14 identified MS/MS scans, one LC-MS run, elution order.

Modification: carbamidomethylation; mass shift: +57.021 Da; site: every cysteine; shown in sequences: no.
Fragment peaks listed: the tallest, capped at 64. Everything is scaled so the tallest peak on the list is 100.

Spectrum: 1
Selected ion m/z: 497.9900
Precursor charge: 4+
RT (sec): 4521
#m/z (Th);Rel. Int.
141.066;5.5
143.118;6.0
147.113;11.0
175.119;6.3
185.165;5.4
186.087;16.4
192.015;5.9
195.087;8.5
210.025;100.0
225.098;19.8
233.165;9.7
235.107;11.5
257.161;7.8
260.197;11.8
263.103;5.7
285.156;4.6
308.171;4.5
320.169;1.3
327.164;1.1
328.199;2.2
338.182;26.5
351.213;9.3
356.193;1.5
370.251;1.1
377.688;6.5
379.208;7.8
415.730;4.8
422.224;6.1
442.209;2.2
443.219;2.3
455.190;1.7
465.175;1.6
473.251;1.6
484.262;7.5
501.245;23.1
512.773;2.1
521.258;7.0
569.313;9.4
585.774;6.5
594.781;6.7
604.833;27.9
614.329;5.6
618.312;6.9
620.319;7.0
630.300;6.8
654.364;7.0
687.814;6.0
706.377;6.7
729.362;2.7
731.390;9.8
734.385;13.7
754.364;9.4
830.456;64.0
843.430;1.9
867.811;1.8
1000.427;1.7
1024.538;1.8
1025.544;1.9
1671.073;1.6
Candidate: SHIYLDAEESHSVMELK as its M+1 isotope
Est. probability: 0.99
Calculated mass: 1986.9357 Da; Matched intensity: 26%; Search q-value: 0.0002; Neutral mass: 1987.931 Da (M+1 peak)
Labelled peaks: y1 147.11, y2 260.20, y6 706.38, y7^2 422.22, y10^2 594.78, y11^2 630.30, y12^2 687.81, b2 225.10, b3 338.18, b4 501.25, b5 614.33, b6 729.36, y9-H2O^2 521.26, y10-H2O^2 585.77, b3-H2O 320.17, a4 473.25

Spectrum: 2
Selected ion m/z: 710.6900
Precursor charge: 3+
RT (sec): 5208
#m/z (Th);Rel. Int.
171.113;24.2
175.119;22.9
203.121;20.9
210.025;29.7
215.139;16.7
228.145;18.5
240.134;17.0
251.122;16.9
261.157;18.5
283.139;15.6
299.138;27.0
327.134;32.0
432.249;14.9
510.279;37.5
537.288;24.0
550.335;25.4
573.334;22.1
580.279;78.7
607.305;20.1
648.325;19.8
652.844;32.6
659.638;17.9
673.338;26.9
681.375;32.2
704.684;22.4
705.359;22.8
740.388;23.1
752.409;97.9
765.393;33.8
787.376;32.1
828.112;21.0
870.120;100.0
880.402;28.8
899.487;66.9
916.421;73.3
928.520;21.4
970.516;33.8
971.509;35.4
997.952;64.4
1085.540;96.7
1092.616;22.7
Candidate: ARPANYNEKDAFAMVYLR as its M+1 isotope
Est. probability: 0.99
Calculated mass: 2128.0524 Da; Matched intensity: 48%; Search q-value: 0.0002; Neutral mass: 2129.048 Da (M+1 peak)
Labelled peaks: y1 175.12, y4 550.34, y5 681.38, y6 752.41, y7 899.49, y8 970.52, y9 1085.54, b2 228.15, b5 510.28, b6 673.34, b7 787.38, b8 916.42, b10^2 580.28, p-NH3^3 704.68, PAN internal 283.14

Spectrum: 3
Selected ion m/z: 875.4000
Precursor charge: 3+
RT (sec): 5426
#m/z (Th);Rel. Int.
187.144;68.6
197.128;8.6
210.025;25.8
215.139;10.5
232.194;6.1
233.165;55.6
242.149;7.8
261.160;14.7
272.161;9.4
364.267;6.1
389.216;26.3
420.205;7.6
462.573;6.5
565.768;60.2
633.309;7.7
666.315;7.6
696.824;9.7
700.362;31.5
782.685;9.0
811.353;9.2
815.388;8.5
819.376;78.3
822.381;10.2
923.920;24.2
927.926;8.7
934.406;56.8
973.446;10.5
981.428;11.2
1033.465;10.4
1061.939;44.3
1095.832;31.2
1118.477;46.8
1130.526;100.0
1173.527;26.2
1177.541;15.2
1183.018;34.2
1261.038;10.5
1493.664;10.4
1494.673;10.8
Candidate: FLQLCDSREDQTPVDGENVNMR as its M+1 isotope
Est. probability: 0.90
Lower-ranked matches: FLQLCDSREDQ(deam)TPVDGENVNMR - 0.10
Either deamidation, or the instrument picked a heavier isotope.
Calculated mass: 2622.1802 Da; Matched intensity: 56%; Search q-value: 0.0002; Neutral mass: 2623.178 Da (M+1 peak)
Labelled peaks under the best match: y3 420.21, y5 633.31, y7 819.38, y8 934.41, y9 1033.47, y10 1130.53, y10^2 565.77, y16^2 923.92, y17^2 981.43, b2 261.16, b3 389.22, b11^2 696.82, b12 1493.66, y20-NH3^2 1173.53, a2 233.17, PV internal 197.13, LQ internal 242.15, b12 isotope 1494.67

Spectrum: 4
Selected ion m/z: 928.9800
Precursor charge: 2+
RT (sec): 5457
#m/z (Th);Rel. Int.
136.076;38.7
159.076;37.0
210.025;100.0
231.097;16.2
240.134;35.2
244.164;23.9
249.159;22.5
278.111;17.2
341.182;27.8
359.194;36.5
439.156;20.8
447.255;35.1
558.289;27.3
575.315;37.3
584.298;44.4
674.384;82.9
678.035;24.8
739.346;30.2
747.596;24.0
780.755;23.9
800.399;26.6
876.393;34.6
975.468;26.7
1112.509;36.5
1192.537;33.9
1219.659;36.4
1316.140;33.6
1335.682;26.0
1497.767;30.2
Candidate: GTVTYDGDFLIVQKDGK as its M+1 isotope
Est. probability: 0.90
Calculated mass: 1854.9363 Da; Matched intensity: 43%; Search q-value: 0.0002; Neutral mass: 1855.945 Da (M+1 peak)
Labelled peaks: y4 447.26, y5 575.32, y6 674.38, y11 1219.66, y13 1497.77, b2 159.08, b4 359.19, y5-NH3 558.29, b3-H2O 240.13, b4-H2O 341.18, Y immonium 136.08

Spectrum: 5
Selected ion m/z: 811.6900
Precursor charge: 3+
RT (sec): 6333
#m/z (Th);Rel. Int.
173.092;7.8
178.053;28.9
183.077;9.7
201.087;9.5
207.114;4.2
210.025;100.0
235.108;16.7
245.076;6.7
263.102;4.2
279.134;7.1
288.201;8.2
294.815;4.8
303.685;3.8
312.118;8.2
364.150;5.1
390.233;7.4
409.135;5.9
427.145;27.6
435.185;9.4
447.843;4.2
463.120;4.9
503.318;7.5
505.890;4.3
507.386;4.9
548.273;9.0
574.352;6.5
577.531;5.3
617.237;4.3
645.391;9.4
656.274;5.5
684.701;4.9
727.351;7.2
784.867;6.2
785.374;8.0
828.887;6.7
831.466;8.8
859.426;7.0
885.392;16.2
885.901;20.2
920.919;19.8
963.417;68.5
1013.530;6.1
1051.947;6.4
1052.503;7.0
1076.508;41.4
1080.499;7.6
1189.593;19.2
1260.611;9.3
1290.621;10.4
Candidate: EAEDFANSDYGEDSAWAALKDK as its M+1 isotope
Est. probability: 0.99
Calculated mass: 2431.0452 Da; Matched intensity: 31%; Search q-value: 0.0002; Neutral mass: 2432.048 Da (M+1 peak)
Labelled peaks: y3 390.23, y4 503.32, y5 574.35, y6 645.39, y7 831.47, y12 1290.62, y13^2 727.35, y14^2 784.87, y16^2 885.39, y17^2 920.92, b2 201.09, b2-H2O 183.08, b3-H2O 312.12, b4-H2O 427.15, a2 173.09, y14^2 isotope 785.37, y16^2 isotope 885.90

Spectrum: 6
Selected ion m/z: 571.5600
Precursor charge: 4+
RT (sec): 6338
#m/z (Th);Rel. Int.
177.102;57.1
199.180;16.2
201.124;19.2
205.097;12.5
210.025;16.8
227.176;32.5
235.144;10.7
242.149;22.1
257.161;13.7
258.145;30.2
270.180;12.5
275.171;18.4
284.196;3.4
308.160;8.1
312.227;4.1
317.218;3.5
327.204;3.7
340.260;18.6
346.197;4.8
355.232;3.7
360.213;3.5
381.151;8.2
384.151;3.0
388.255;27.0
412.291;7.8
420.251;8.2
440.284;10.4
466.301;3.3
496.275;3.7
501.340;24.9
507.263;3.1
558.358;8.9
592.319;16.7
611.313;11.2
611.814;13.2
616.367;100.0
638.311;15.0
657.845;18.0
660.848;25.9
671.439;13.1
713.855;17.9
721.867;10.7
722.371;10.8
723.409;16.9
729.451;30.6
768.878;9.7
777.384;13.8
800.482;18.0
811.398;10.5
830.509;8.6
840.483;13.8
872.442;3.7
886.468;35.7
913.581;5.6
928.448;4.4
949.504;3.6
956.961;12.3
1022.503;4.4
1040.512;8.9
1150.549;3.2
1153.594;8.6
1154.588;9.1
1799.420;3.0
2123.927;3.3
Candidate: GFNEHVDKLISGQQIDILQK as its M+1 isotope
Est. probability: 0.90
Calculated mass: 2281.2066 Da; Matched intensity: 56%; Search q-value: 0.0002; Neutral mass: 2282.211 Da (M+1 peak)
Labelled peaks: y2 275.17, y3 388.26, y4 501.34, y5 616.37, y6 729.45, b2 205.10, b9 1040.51, b10 1153.59, b14^2 777.38, y2-H2O 257.16, y2-NH3 258.15, y7-NH3 840.48, y7-H2O^2 420.25, b9-H2O 1022.50, b11-H2O^2 611.81, b14-NH3^2 768.88, a2 177.10, LI-CO internal 199.18, IS internal 201.12, LI internal 227.18, QI internal 242.15, ILQ internal 355.23, NEH internal 381.15, b10 isotope 1154.59

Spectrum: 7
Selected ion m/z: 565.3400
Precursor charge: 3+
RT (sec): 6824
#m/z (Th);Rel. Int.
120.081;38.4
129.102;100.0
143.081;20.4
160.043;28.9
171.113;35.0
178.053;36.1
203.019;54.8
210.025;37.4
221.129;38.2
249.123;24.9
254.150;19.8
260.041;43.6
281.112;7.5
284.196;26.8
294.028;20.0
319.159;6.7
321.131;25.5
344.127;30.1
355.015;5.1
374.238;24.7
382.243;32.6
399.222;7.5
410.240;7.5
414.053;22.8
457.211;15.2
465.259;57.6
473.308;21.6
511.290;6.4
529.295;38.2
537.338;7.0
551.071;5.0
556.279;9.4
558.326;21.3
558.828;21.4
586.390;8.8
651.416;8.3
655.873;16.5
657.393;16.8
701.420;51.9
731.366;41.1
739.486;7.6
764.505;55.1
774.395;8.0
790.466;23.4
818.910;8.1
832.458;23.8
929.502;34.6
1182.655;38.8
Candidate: IGLVKPGVPMDIVLNK as its M+1 isotope
Est. probability: 0.99
Calculated mass: 1692.0008 Da; Matched intensity: 50%; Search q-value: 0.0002; Neutral mass: 1692.998 Da (M+1 peak)
Labelled peaks: y3 374.24, y4 473.31, y5 586.39, y6 701.42, y7 832.46, y8 929.50, y8^2 465.26, y11 1182.66, y12^2 655.87, y15^2 790.47, b2 171.11, b3 284.20, b8 764.51, y1-H2O 129.10, PGV internal 254.15, PMD internal 344.13, VKPG internal 382.24, PMDI internal 457.21, PMDIV internal 556.28

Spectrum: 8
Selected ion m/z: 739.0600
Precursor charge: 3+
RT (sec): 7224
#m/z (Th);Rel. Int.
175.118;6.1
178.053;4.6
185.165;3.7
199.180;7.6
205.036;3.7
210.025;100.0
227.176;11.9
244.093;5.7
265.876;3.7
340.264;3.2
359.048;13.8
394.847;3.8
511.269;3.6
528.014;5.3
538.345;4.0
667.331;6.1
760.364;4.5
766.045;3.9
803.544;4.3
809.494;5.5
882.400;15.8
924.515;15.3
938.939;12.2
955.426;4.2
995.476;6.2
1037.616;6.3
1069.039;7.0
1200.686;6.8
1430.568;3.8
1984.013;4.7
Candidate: GKEIENSQQYLDSLAHLIR as its M+1 isotope
Est. probability: 0.85
Calculated mass: 2213.1440 Da; Matched intensity: 15%; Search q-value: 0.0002; Neutral mass: 2214.158 Da (M+1 peak)
Labelled peaks: y1 175.12, y4 538.35, y7 809.49, y8 924.52, y9 1037.62, y10 1200.69

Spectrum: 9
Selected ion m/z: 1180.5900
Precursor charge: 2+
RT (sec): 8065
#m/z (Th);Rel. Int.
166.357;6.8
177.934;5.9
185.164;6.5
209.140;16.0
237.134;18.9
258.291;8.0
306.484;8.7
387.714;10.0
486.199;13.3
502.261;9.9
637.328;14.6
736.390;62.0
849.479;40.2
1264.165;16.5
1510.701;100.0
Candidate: HVIESAVIPEYLDDIYPETR as its M+1 isotope
Est. probability: 0.90
Calculated mass: 2358.1743 Da; Matched intensity: 78%; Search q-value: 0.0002; Neutral mass: 2359.165 Da (M+1 peak)
Labelled peaks: y4 502.26, y12 1510.70, b2 237.13, b6 637.33, b7 736.39, b8 849.48, a2 209.14

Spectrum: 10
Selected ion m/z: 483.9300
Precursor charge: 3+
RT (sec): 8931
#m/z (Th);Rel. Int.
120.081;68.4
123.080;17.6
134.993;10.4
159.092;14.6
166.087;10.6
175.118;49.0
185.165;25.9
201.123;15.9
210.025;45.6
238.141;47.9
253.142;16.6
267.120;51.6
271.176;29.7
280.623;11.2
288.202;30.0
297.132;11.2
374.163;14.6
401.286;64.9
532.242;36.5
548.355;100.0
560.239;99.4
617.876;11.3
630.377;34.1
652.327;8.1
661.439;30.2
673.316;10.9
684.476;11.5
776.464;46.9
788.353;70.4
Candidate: RCGWIDLFLLR as its M+1 isotope
Est. probability: 0.99
Calculated mass: 1447.7758 Da; Matched intensity: 68%; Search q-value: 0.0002; Neutral mass: 1448.768 Da (M+1 peak)
Labelled peaks: y1 175.12, y2 288.20, y3 401.29, y4 548.36, y5 661.44, y6 776.46, b3 374.16, b4 560.24, b4^2 280.62, b5 673.32, b6 788.35, y2-NH3 271.18, a4 532.24, F immonium 120.08, W immonium 159.09

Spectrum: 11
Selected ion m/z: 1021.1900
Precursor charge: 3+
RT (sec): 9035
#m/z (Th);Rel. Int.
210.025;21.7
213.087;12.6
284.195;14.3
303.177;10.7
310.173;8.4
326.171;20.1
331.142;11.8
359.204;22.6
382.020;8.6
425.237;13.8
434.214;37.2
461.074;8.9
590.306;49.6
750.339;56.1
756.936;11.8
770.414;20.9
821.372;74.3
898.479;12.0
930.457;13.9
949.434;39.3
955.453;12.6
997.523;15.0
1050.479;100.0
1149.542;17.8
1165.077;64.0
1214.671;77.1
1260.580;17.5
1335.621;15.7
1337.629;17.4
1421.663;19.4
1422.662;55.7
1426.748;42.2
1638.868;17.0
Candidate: VCALGFRPITVPDIVSGEVTQACGVMQR as its M+1 isotope
Est. probability: 0.99
Calculated mass: 3059.5355 Da; Matched intensity: 73%; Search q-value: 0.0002; Neutral mass: 3060.548 Da (M+1 peak)
Labelled peaks: y2 303.18, y3 434.21, y5 590.31, y6 750.34, y7 821.37, y8 949.43, y9 1050.48, y10 1149.54, y12 1335.62, y13 1422.66, b3 331.14, b11 1214.67, b13 1426.75, b14^2 770.41, y11-H2O 1260.58, b9-NH3 997.52, PD internal 213.09, PDI internal 326.17, VPDI internal 425.24

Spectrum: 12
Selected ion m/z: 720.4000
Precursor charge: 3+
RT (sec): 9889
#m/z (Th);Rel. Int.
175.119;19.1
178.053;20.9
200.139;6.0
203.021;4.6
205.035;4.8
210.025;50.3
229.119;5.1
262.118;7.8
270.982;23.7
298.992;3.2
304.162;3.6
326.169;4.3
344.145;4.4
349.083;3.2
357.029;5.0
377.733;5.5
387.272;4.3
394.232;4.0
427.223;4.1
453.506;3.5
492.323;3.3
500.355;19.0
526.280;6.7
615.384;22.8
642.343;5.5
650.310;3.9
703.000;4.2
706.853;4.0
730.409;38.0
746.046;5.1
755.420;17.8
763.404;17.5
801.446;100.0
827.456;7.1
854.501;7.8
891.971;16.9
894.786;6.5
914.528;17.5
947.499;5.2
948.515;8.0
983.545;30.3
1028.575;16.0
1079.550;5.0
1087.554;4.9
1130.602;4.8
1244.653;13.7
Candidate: KTPLDTVVEFNIADDLLVR as its M+1 isotope
Est. probability: 0.99
Calculated mass: 2157.1681 Da; Matched intensity: 60%; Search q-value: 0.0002; Neutral mass: 2158.178 Da (M+1 peak)
Labelled peaks: y1 175.12, y3 387.27, y4 500.36, y5 615.38, y6 730.41, y7 801.45, y8 914.53, y9 1028.58, b7 755.42, b8 854.50, b9 983.55, b10 1130.60, b11 1244.65, b14-H2O^2 763.40, LD internal 229.12, FN internal 262.12, PLD internal 326.17, DDL internal 344.15

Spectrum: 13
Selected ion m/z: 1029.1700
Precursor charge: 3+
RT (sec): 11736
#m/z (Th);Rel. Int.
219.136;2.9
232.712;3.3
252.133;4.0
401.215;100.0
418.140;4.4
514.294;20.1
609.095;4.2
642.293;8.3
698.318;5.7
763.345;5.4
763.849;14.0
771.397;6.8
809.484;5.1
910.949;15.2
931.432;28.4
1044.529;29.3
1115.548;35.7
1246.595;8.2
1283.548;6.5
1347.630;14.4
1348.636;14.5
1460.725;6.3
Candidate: TSQPHFNNDELLEVLTMAICQELPER as its M+1 isotope
Est. probability: 0.90
Calculated mass: 3083.4692 Da; Matched intensity: 94%; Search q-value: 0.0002; Neutral mass: 3084.488 Da (M+1 peak)
Labelled peaks: y3 401.22, y4 514.29, y6 771.40, y7 931.43, y8 1044.53, y9 1115.55, y10 1246.60, y11 1347.63, y12 1460.73, b6 698.32, b11 1283.55, b11^2 642.29, b13^2 763.35, b16-H2O^2 910.95, CQE internal 418.14, b13^2 isotope 763.85, y11 isotope 1348.64

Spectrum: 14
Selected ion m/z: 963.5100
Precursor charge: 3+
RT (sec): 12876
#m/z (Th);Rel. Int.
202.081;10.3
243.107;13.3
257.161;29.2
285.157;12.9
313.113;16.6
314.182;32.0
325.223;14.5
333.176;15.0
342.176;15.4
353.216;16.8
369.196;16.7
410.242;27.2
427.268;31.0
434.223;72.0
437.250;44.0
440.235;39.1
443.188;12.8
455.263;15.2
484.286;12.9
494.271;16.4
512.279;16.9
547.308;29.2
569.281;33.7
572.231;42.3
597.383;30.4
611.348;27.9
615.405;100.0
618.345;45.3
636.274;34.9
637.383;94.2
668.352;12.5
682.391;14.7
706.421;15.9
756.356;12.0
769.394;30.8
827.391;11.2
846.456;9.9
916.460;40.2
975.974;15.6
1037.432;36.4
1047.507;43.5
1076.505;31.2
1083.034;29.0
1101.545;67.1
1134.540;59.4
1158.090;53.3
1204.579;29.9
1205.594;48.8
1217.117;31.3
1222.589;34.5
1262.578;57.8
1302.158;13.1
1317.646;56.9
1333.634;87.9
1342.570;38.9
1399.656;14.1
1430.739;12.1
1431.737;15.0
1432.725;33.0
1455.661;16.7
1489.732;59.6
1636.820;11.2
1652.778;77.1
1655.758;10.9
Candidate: GAGVGLGLVAAAGAAVYGVAQSMFTVEAGHR as its M+1 isotope
Est. probability: 0.99
Calculated mass: 2886.4810 Da; Matched intensity: 44%; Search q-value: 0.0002; Neutral mass: 2887.508 Da (M+1 peak)
Labelled peaks: y3 369.20, y4 440.24, y5 569.28, y6 668.35, y7 769.39, y8 916.46, y9 1047.51, y10 1134.54, y11 1262.58, y12 1333.63, y13 1432.73, y14 1489.73, y15 1652.78, y19^2 975.97, y25^2 1217.12, y27^2 1302.16, b4 285.16, b5 342.18, b6 455.26, b7 512.28, b6-H2O 437.25, b7-H2O 494.27, b9-H2O 706.42, a4 257.16, a5 314.18, a6 427.27, a7 484.29

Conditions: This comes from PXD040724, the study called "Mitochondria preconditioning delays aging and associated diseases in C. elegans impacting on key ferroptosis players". The specimen is from Caenorhabditis elegans. About 4000 worms per sample lysed with a TissueLyser II, in-solution tryptic digestion, micro-SPE clean-up, LC-MS/MS on a Q Exactive. The sample: material: whole worms; extract: tryptic digest of worm lysate. Digestion was done with trypsin. Acquisition instrument: Q Exactive.